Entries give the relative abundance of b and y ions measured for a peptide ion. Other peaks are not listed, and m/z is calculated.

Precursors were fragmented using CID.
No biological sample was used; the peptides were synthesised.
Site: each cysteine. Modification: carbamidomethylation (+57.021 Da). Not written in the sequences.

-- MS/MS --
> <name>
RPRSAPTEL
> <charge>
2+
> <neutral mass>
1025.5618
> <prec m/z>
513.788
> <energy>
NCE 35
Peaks
249.151 → 246 b4²⁺, 254.161 → 2201 b2, 261.145 → 232 y2, 284.669 → 345 b5²⁺, 333.196 → 306 b6²⁺
362.192 → 245 y3, 383.720 → 1533 b7²⁺, 410.262 → 768 b3, 435.738 → 695 y8²⁺, 448.241 → 9999 b8²⁺
459.245 → 1936 y4, 497.294 → 186 b4, 530.282 → 626 y5, 568.331 → 740 b5, 617.314 → 96 y6
665.384 → 12 b6, 766.432 → 58 b7, 773.415 → 2098 y7, 870.468 → 1936 y8, 895.474 → 183 b8

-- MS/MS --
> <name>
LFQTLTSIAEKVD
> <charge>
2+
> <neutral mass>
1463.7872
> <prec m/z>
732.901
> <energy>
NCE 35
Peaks
233.113 → 682 y2, 261.160 → 245 b2, 361.208 → 1312 y3, 381.206 → 19 y7²⁺, 389.218 → 568 b3
488.271 → 193 y9²⁺, 490.251 → 1501 y4, 490.266 → 1501 b4, 538.795 → 23 y10²⁺, 561.288 → 2385 y5
602.825 → 843 y11²⁺, 603.350 → 2732 b5, 616.848 → 5800 b11²⁺, 666.382 → 9999 b12²⁺, 674.372 → 961 y6
676.359 → 1012 y12²⁺, 704.398 → 3435 b6, 761.404 → 1527 y7, 791.430 → 482 b7, 862.452 → 3454 y8
904.514 → 1383 b8, 975.536 → 1487 y9, 975.551 → 1487 b9, 1076.583 → 1323 y10, 1104.594 → 3293 b10
1204.642 → 696 y11, 1232.688 → 3772 b11, 1331.757 → 108 b12, 1351.710 → 19 y12

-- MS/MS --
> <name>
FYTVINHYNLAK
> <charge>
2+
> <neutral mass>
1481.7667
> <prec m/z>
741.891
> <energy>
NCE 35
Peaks
218.150 → 284 y2, 311.139 → 1384 b2, 331.234 → 486 y3, 373.203 → 99 y6²⁺, 412.187 → 2025 b3
430.225 → 296 y7²⁺, 438.224 → 31 b7²⁺, 445.277 → 1437 y4, 486.767 → 1009 y8²⁺, 511.255 → 650 b4
536.301 → 1770 y9²⁺, 576.777 → 220 b9²⁺, 586.825 → 8871 y10²⁺, 608.340 → 2937 y5, 624.339 → 839 b5
633.319 → 323 b10²⁺, 668.356 → 1819 y11²⁺, 668.838 → 1819 b11²⁺, 738.382 → 7 b6, 745.399 → 249 y6
859.442 → 9999 y7, 875.441 → 1326 b7, 972.526 → 9887 y8, 1038.504 → 1151 b8, 1071.595 → 2815 y9
1152.547 → 844 b9, 1172.642 → 4006 y10, 1265.631 → 1793 b10, 1335.706 → 134 y11, 1336.668 → 2732 b11

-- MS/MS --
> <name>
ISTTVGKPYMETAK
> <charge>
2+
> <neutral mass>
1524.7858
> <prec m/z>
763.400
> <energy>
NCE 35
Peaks
218.150 → 82 y2, 302.171 → 137 b3, 319.198 → 581 y3, 344.205 → 101 b7²⁺, 403.219 → 223 b4
420.202 → 109 y7²⁺, 448.240 → 751 y4, 474.263 → 476 b9²⁺, 484.250 → 971 y8²⁺, 502.287 → 628 b5
512.760 → 129 y9²⁺, 559.309 → 277 b6, 562.294 → 604 y10²⁺, 579.281 → 487 y5, 604.305 → 231 b11²⁺
612.818 → 1905 y11²⁺, 654.829 → 917 b12²⁺, 663.342 → 3840 y12²⁺, 687.404 → 732 b7, 690.347 → 191 b13²⁺
706.858 → 3879 y13²⁺, 742.344 → 566 y6, 784.456 → 356 b8, 839.397 → 9398 y7, 947.520 → 271 b9
967.492 → 1601 y8, 1024.513 → 9999 y9, 1078.560 → 357 b10, 1123.582 → 1864 y10, 1207.603 → 996 b11
1224.629 → 724 y11, 1308.650 → 487 b12, 1325.677 → 363 y12, 1379.688 → 1095 b13, 1412.709 → 48 y13

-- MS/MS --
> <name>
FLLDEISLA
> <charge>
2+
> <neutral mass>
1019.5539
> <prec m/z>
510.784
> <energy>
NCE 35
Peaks
203.139 → 1269 y2, 261.160 → 181 b2, 290.171 → 5077 y3, 374.244 → 1026 b3, 403.255 → 1921 y4
489.271 → 5529 b4, 532.298 → 911 y5, 618.313 → 2367 b5, 647.325 → 748 y6, 731.397 → 9999 b6
760.409 → 177 y7, 818.429 → 875 b7, 873.493 → 318 y8, 931.513 → 2025 b8

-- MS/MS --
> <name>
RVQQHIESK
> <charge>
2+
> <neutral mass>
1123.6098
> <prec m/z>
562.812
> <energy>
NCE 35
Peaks
234.145 → 4880 y2, 256.177 → 284 b2, 307.169 → 87 y5²⁺, 325.180 → 1748 b5²⁺, 363.187 → 2507 y3
371.198 → 244 y6²⁺, 381.722 → 2668 b6²⁺, 384.235 → 1019 b3, 435.227 → 918 y7²⁺, 446.243 → 7314 b7²⁺
476.271 → 1496 y4, 484.762 → 2215 y8²⁺, 489.759 → 8520 b8²⁺, 512.294 → 3488 b4, 613.330 → 1089 y5
649.353 → 5009 b5, 741.389 → 1479 y6, 762.437 → 7812 b6, 869.448 → 569 y7, 891.480 → 9999 b7
968.516 → 626 y8, 978.512 → 2398 b8

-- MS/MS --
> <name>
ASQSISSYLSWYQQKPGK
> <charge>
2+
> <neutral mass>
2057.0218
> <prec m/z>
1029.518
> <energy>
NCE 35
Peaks
287.135 → 11 b3, 301.187 → 1537 y3, 374.167 → 261 b4, 429.282 → 1343 y4, 487.251 → 256 b5
557.341 → 788 y5, 561.291 → 130 y9²⁺, 574.283 → 284 b6, 661.315 → 224 b7, 685.399 → 1260 y6
699.364 → 160 y11²⁺, 742.880 → 349 y12²⁺, 786.396 → 1673 y13²⁺, 824.378 → 639 b8, 842.938 → 1273 y14²⁺
848.462 → 4970 y7, 879.428 → 174 b15²⁺, 886.454 → 1205 y15²⁺, 927.955 → 105 b16²⁺, 937.463 → 1176 b9
950.484 → 1023 y16²⁺, 956.465 → 436 b17²⁺, 994.000 → 1229 y17²⁺, 1024.495 → 8 b10, 1034.542 → 544 y8
1121.574 → 9999 y9, 1210.574 → 548 b11, 1234.658 → 5746 y10, 1373.637 → 512 b12, 1397.721 → 2749 y11
1484.753 → 3264 y12, 1501.696 → 479 b13, 1571.785 → 6127 y13, 1629.754 → 1186 b14, 1684.869 → 450 y14
1757.849 → 2016 b15, 1771.901 → 261 y15, 1854.902 → 32 b16

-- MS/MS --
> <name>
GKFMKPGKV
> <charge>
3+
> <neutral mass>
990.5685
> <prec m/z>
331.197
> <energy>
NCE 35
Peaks
118.086 → 469 y1, 152.105 → 67 y3²⁺, 167.100 → 7 b3²⁺, 186.124 → 3105 b2, 200.631 → 5761 y4²⁺
246.181 → 567 y2, 264.679 → 402 y5²⁺, 296.667 → 897 b5²⁺, 303.203 → 820 y3, 345.194 → 694 b6²⁺
373.705 → 100 b7²⁺, 400.255 → 9467 y4, 403.733 → 9999 y7²⁺, 437.752 → 5351 b8²⁺, 464.233 → 3796 b4
467.781 → 203 y8²⁺, 528.350 → 895 y5, 592.328 → 1299 b5, 659.391 → 70 y6, 689.380 → 240 b6
746.402 → 12 b7